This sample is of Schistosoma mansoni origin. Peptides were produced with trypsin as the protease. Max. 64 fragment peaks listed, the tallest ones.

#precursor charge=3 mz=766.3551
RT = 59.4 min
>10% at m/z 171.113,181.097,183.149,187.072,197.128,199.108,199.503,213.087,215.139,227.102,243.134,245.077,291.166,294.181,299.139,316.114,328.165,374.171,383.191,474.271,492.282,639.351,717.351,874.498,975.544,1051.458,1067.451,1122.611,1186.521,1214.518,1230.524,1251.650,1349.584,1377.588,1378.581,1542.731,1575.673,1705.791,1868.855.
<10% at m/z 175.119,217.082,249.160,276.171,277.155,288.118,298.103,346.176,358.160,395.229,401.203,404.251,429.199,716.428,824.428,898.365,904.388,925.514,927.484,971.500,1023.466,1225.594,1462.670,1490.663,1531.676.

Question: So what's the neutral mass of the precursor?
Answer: 2296.043 Da; that is (m/z − 1.00728) times 3.

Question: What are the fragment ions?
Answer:
294.18,y2
395.23,y3
492.28,y4
639.35,y5
824.43,y7
971.50,y8
1542.73,y13
1705.79,y14
1868.86,y15
187.07,b2
316.11,b3
429.20,b4
276.17,y2-H2O
277.16,y2-NH3
474.27,y4-H2O
1225.59,y10-NH3
298.10,b3-H2O
288.12,a3
401.20,a4
171.11,PT-CO internal
181.10,PT-H2O internal
199.11,PT internal
215.14,EI-CO internal
217.08,DE-CO internal
243.13,EI internal
245.08,DE internal
328.17,FPT-H2O internal
346.18,FPT internal
358.16,DEI internal

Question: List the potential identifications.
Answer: ADEIYYGNERDFANFPTFK
Est. probability: 0.99
Probable co-eluting peptide: LAPEFTSAAQIISGK/2 at m/z 766.92, with y3 291.17, y4 404.25, y7 716.43, y9 874.50, y10 975.54, y11 1122.61, y12 1251.65